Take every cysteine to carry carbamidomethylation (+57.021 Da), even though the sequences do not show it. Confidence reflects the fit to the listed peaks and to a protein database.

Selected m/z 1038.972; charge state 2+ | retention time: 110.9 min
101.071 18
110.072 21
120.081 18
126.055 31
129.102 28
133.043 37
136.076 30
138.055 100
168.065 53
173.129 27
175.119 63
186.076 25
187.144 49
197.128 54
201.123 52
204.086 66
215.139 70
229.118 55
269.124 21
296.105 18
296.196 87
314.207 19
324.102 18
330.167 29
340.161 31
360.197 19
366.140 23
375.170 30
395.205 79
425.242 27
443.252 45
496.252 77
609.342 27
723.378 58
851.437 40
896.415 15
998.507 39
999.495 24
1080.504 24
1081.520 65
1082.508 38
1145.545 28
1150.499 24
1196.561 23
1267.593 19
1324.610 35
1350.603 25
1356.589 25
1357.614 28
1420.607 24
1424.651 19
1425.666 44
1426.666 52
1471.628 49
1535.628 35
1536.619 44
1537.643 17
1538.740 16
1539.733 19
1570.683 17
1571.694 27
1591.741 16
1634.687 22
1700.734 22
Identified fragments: y1 (175.119), y3 (395.205), y4 (496.252), y5 (609.342), y6 (723.378), y7 (851.437), y8 (998.507), y9 (1145.545), y11 (1420.607), y12 (1535.628), y13 (1634.687), b2 (215.139), b3 (314.207), b4 (443.252), y12-CH4SO (1471.628), b2-H2O (197.128), b3-H2O (296.196), b4-H2O (425.242), a2 (187.144), internal TVE (330.167), Q immonium (101.071), F immonium (120.081), C(cam) immonium (133.043), Y immonium (136.076), y12 isotope (1536.619)
Best candidate: LTVEVDCDM[Oxidation]FQNLTGYR
Reliability: 99%
Close rivals: none
Elemental formula: C88H137N23O31S2; Monoisotopic mass: 2075.9292 Da; Matched intensity: 47%; Bonds covered: 13 of 16

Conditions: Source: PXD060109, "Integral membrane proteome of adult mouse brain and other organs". The sample was obtained from Mus musculus. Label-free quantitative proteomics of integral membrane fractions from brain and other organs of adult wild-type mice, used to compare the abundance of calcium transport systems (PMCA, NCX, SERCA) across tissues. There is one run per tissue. The sample: genotype: wild type; material: lung; extract: integral membrane fraction (carbonate-extracted); time: adult. The digest was prepared with trypsin.